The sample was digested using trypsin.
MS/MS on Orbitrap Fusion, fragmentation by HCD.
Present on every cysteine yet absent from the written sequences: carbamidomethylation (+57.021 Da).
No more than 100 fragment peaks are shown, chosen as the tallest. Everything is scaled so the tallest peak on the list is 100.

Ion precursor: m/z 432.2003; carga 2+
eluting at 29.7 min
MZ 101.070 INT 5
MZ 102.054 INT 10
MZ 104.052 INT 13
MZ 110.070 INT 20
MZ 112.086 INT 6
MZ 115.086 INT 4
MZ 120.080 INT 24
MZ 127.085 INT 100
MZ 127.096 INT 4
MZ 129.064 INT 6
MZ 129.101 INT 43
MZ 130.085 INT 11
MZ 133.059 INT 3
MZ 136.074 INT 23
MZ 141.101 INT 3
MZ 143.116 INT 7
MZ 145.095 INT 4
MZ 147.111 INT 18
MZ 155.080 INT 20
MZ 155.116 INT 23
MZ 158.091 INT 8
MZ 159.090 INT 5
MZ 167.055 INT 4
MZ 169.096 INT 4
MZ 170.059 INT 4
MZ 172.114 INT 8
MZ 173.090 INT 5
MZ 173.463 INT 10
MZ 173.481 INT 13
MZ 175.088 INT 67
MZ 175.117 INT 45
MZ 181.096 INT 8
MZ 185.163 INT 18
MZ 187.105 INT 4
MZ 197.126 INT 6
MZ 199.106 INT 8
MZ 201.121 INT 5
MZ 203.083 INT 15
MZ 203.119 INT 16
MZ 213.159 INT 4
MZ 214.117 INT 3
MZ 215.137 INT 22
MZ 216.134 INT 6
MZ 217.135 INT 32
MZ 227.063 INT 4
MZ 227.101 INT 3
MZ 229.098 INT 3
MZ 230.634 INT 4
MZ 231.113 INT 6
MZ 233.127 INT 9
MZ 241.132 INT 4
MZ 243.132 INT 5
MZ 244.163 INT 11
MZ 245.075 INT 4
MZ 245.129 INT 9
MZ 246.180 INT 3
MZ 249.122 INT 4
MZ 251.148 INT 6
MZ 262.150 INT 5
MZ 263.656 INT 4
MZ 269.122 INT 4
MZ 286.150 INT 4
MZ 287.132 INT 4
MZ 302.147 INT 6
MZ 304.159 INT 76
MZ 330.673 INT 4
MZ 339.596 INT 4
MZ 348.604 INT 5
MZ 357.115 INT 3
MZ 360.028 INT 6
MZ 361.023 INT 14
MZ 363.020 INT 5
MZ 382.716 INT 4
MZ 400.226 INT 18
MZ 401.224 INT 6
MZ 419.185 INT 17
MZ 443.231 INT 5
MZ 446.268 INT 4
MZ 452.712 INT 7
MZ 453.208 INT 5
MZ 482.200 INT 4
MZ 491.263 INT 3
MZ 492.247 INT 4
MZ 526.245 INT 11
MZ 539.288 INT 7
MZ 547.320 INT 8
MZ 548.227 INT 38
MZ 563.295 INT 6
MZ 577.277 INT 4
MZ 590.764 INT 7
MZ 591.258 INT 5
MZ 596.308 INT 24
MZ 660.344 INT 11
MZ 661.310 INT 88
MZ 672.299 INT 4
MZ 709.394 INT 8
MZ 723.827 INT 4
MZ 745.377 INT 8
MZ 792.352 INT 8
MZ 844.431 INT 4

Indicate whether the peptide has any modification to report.
No.

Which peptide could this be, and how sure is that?
AMLEDER (0.99)

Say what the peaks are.
175.117: y1
304.159: y2
419.185: y3
548.227: y4
661.310: y5
792.352: y6
203.083: b2
158.091: y1-17
286.150: y2-18
287.132: y2-17
175.088: a2
102.054: immonium E
104.052: immonium M
112.086: immonium R-17

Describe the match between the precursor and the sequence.
The theoretical m/z is 432.2000, which gives an error of +0.7 ppm.

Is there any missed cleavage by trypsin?
None present.

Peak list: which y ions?
y1, y2, y3, y4, y5 and y6.